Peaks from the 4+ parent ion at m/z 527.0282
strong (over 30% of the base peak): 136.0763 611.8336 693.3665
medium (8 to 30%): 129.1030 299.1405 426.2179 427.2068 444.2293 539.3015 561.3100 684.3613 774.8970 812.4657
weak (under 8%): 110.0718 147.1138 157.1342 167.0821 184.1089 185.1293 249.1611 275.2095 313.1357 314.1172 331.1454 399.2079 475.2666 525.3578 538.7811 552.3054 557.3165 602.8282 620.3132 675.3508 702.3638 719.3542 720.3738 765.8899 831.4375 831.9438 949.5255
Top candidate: QMALLYYTATHSAEHLKK 0.99
Modifications: none | Elemental formula: C95H149N25O27S | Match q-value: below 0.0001 | From protein: Small ribosomal subunit protein bS18 (rpsR, A0A4P6HMZ9) | Protein positions: 67-84 | Measured neutral mass: 2104.084 Da | Residues whose order the peaks leave open: Q1-A3, A9-T10, S12-E14, H15-L16
Ion assignments: imm H (110.0718), y1-H2O+ (129.1030), imm Y (136.0763), y1+ (147.1138), internal AL-CO (157.1342), internal AL (185.1293), y2+ (275.2095), b3-H2O+ (313.1357), b3-NH3+ (314.1172), b3+ (331.1454), b4-H2O+ (426.2179), b4-NH3+ (427.2068), b4+ (444.2293), y8++ (475.2666), y4+ (525.3578), b5-H2O+ (539.3015), y10-H2O++ (552.3054), b5+ (557.3165), y10++ (561.3100), y11-H2O++ (602.8282), y11++ (611.8336), y12-H2O++ (684.3613), y12++ (693.3665), b6-H2O+ (702.3638), b6+ (720.3738), y13-H2O++ (765.8899), y13++ (774.8970), y7+ (812.4657), y14++ (831.4375), y14++ M+1 (831.9438), y8+ (949.5255)

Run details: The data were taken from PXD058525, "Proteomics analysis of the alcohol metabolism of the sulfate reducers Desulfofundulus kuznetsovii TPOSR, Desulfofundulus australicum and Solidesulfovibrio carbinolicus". Conditions of this sample: material: cells; genotype: wild type; treatment: electron donor: methanol; dose: 20 mM; medium: sulfate basal medium with cobalt and vitamin B12; time: mid-exponential phase. The sample was digested using trypsin. Fragmentation was carried out by HCD, with Orbitrap Exploris 480 as the instrument.